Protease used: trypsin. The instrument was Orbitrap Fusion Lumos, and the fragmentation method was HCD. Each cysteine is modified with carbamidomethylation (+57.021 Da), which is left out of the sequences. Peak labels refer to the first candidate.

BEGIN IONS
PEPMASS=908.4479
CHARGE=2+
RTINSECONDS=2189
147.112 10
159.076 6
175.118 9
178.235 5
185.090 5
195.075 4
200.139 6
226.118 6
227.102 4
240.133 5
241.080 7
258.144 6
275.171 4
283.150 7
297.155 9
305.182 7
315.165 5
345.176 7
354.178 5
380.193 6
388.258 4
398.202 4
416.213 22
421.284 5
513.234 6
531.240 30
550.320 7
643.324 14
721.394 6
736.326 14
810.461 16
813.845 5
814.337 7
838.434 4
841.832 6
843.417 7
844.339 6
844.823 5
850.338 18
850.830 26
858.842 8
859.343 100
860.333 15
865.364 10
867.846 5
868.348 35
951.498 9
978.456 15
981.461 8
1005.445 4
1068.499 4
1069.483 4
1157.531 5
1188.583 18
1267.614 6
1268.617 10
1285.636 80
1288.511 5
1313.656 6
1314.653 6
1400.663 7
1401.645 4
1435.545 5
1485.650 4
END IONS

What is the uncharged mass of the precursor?
1814.881 Da. Working: subtract the proton mass 1.00728 from the m/z, then multiply by 2.

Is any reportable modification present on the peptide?
No.

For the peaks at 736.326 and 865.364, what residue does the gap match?
For a gap of 129.038, the match is glutamate (E), with residue mass 129.043.

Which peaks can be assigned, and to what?
y1 at 147.112, a2 at 159.076, y2-H2O at 200.139, b3-H2O at 297.155, y3 at 305.182, b3 at 315.165, int(KTD) at 345.176, b4-H2O at 398.202, b4 at 416.213, b5-H2O at 513.234, b5 at 531.240, int(PPIIE) at 550.320, y12++ at 643.324, y7 at 736.326, b8 at 838.434, y8 at 865.364, b9 at 951.498, y9 at 978.456, y11 at 1188.583, y12-H2O at 1267.614, y12-NH3 at 1268.617, y12 at 1285.636, y13 at 1400.663

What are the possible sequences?
DAKTDPPIIEGNMESAK
Reliability: very high, 99%

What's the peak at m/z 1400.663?
That peak, m/z 1400.663, is y13: the last 13 residues (DPPIIEGNMESAK), charge 1+.

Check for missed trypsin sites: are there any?
Count: 1. Location: after K3.